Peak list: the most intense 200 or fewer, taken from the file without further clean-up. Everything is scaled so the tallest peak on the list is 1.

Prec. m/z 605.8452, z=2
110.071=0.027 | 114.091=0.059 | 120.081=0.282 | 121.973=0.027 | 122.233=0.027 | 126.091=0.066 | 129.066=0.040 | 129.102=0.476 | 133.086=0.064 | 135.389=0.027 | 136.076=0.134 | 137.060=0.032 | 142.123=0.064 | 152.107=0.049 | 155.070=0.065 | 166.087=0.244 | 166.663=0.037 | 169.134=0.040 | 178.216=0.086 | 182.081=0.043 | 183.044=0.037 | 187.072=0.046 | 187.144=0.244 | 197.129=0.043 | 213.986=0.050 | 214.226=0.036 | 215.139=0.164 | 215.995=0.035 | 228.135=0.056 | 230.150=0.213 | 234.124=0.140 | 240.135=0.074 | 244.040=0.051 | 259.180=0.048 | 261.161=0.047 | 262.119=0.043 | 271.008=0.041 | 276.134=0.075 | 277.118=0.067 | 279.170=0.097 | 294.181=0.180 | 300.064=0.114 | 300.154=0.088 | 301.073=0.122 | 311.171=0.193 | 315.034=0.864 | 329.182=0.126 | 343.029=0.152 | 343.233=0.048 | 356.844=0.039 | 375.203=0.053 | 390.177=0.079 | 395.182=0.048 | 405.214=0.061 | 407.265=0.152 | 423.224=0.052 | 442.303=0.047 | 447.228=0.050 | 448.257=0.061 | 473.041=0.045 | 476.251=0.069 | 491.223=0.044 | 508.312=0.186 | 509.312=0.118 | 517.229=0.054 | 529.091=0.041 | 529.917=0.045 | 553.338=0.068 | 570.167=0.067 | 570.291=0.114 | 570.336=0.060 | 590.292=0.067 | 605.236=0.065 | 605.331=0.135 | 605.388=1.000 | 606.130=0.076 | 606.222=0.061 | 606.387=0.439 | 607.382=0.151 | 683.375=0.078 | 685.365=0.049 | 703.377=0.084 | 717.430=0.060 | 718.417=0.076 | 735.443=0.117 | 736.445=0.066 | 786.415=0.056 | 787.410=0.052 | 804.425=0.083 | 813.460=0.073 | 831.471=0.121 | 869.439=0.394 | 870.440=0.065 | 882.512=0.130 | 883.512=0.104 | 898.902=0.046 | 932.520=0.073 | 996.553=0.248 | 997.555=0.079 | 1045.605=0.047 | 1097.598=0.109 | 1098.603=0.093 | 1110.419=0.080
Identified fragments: y(1)+ 166.09, y(2)+ 279.17, y(3)+ 407.27, y(4)+ 508.31, y(6)+ 735.44, y(7)+ 882.51, y(8)+ 996.55, y(9)+ 1097.60, b(2)+ 215.14, b(3)+ 329.18, b(4)+ 476.25, b(6)+ 703.38, b(7)+ 804.43, b(8)+ 932.52, b(9)+ 1045.61, y(2)-H2O+ 261.16, y(6)-H2O+ 717.43, y(6)-NH3+ 718.42, b(2)-H2O+ 197.13, b(3)-H2O+ 311.17, b(6)-H2O+ 685.37, b(7)-H2O+ 786.42, a(2)+ 187.14, a(4)+ 448.26, int(TKL) 343.23, int(FQV) 375.20, int(NFQ) 390.18, int(VTKL) 442.30, int(TNFQ) 491.22, imm. F 120.08, y(4)+ 13C 509.31, y(6)+ 13C 736.45, y(7)+ 13C 883.51, y(8)+ 13C 997.56, y(9)+ 13C 1098.60
ID: LTNFQVTKLF (0.99)
Chemical formula: C58H91N13O15
Theoretical neutral mass: 1209.6758 Da
Share of listed intensity explained: 33%
Bonds covered: 8 of 9
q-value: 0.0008
Protein match: Carbamoyl-phosphate synthase [ammonia], mitochondrial (CPS1, P31327)
Protein positions: 1464-1473
Species: Homo sapiens
Measured neutral mass: 1209.676 Da
Residues whose order the peaks leave open: Q5-V6

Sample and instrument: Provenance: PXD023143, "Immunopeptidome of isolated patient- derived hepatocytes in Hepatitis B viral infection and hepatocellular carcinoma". The sample comes from Homo sapiens. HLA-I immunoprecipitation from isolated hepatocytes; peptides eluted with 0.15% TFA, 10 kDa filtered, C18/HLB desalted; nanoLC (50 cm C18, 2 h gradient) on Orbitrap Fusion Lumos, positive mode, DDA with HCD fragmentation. Conditions of this sample: extract: HLA-I bound peptides (immunoprecipitation). Keep in mind that nobody digested this sample with a protease before measuring it. How were the spectra acquired? On Orbitrap Fusion Lumos, using HCD.